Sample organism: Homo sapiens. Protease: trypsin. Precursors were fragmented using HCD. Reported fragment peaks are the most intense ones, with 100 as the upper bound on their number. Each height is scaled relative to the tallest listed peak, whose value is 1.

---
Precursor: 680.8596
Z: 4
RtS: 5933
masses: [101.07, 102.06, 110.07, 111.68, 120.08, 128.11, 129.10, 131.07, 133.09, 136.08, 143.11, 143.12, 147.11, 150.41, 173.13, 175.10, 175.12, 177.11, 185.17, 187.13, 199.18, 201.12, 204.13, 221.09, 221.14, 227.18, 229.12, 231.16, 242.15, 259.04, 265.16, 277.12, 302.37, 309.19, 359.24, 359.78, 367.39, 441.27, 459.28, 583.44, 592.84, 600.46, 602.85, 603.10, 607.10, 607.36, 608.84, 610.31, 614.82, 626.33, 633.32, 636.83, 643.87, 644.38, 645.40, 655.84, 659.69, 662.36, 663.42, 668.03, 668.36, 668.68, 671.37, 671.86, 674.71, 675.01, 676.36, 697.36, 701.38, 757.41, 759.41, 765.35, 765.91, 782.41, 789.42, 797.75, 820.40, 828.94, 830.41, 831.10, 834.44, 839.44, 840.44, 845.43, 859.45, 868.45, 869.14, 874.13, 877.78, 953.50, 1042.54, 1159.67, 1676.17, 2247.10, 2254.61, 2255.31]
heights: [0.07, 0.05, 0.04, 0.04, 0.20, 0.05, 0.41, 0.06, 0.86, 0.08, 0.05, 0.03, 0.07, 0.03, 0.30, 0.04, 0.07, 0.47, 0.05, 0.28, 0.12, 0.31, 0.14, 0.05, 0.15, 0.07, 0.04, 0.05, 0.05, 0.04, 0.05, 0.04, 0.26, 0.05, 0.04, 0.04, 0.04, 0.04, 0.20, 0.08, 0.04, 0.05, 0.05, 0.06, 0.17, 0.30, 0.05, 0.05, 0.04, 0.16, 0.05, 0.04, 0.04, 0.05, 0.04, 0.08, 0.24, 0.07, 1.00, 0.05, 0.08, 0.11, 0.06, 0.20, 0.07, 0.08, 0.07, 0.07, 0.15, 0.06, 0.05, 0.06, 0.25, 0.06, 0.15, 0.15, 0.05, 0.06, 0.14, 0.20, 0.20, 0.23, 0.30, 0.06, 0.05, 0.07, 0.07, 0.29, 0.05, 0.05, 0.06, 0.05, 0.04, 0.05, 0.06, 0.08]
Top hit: VTQDELKEVFEDAAEIRLVSKDGK at M+1 - fairly confident
PTMs: none
Share of listed intensity explained: 29%
Protein match: Nucleolin (NCL, P19338)
Location: 404-427
Protein's organism: Homo sapiens
Order taken from the database: E5-K7, E8-V9, A13-D22
Annotation: 147.11 (y_1); 204.13 (y_2); 643.87 (y_12^2+); 701.38 (y_13^2+); 765.91 (y_14^2+); 839.44 (y_15^2+); 953.50 (y_17^2+); 759.41 (y_20^3+); 797.75 (y_21^3+); 840.44 (y_22^3+); 874.13 (y_23^3+); 655.84 (y_23^4+); 201.12 (b_2); 1042.54 (b_9); 129.10 (y_1-18); 757.41 (y_14-17^2+); 173.13 (a_2); 676.36 (prec-17^4+); 101.07 (Q immonium); 102.06 (E immonium); 120.08 (F immonium)